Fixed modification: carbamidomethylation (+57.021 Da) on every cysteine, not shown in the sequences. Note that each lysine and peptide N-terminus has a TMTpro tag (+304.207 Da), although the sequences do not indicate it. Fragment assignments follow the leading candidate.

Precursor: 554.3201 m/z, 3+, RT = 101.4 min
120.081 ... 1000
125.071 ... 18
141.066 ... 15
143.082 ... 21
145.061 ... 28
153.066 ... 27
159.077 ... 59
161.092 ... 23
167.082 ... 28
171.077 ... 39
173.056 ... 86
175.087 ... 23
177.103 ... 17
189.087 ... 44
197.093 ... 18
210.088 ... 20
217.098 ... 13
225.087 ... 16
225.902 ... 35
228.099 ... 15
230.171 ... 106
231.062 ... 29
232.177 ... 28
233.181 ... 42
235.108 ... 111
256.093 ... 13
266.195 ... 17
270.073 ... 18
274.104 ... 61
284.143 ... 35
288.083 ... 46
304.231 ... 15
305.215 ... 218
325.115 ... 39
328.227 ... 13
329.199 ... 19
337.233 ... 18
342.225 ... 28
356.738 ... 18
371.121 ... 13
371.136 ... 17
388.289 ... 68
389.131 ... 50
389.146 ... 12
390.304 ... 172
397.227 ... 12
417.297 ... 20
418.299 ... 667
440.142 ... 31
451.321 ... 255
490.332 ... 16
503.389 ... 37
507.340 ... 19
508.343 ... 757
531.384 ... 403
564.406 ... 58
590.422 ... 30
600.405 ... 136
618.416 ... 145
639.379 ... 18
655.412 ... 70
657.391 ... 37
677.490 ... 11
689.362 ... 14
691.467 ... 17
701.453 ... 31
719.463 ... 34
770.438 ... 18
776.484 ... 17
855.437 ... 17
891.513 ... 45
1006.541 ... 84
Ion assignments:
451.321  y1
508.343  y2
655.412  y3
770.438  y4
418.299  b1
531.384  b2
618.416  b3
719.463  b4
776.484  b5
891.513  b6
1006.541  b7
490.332  y2-H2O
600.405  b3-H2O
701.453  b4-H2O
390.304  a1
503.389  a2
590.422  a3
691.467  a4
141.066  TG-H2O internal
145.061  GD-CO internal
159.077  TG internal
161.092  ST-CO internal
171.077  ST-H2O internal
173.056  GD internal
189.087  ST internal
231.062  DD internal
256.093  TGD-H2O internal
274.104  TGD internal
288.083  GDD internal
389.131  TGDD internal
120.081  imm(F)
305.215  whole tag
ID: LLSTGDDFGK [0.99]
Modifications: only the fixed ones; Molecular formula: C62[13C]14H123N13[15N]4O23; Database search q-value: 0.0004; From protein: Echinoderm microtubule-associated protein-like 1 (Eml1, Q4V8C3); Residues: 752-761; Residues whose order the peaks leave open: none

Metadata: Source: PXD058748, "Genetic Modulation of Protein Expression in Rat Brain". The sample was prepared from Rattus norvegicus. Conditions of this sample: material: whole brain. Enzymatic digestion was performed using trypsin. Precursors were fragmented using HCD; instrument: Orbitrap Fusion.